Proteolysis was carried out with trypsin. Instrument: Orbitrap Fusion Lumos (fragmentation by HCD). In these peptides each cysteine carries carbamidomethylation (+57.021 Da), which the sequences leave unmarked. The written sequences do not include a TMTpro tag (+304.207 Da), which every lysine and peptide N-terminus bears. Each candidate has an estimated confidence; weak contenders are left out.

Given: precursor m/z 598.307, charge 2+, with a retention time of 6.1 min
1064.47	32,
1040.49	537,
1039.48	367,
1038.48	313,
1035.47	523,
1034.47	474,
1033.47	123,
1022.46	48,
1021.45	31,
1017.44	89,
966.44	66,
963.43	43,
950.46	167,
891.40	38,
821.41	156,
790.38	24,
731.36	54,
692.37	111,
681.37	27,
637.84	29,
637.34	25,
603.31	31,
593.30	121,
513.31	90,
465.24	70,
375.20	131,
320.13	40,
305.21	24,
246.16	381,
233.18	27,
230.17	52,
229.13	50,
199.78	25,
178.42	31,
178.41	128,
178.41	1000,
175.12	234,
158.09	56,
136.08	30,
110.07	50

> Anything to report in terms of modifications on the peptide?
No reportable modification.

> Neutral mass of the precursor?
Neutral mass: 1194.599 Da; formula: (m/z − 1.00728) × 2.

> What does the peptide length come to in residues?
7 residues.

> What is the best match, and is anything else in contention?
{"CQVEEAR": "99%"}

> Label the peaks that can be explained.
y1-NH3 at 158.09, y1 at 175.12, y2-NH3 at 229.13, y2 at 246.16, tag ion at 305.21, y3 at 375.20, b1 at 465.24, b2 at 593.30, y5 at 603.31, b3 at 692.37, y6 at 731.36, b4 at 821.41, b5 at 950.46

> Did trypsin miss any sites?
None were missed.

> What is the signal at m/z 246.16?
That peak, m/z 246.16, is y2: the last 2 residues (AR), charge 1+.

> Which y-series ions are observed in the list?
y1, y2, y3, y5 and y6.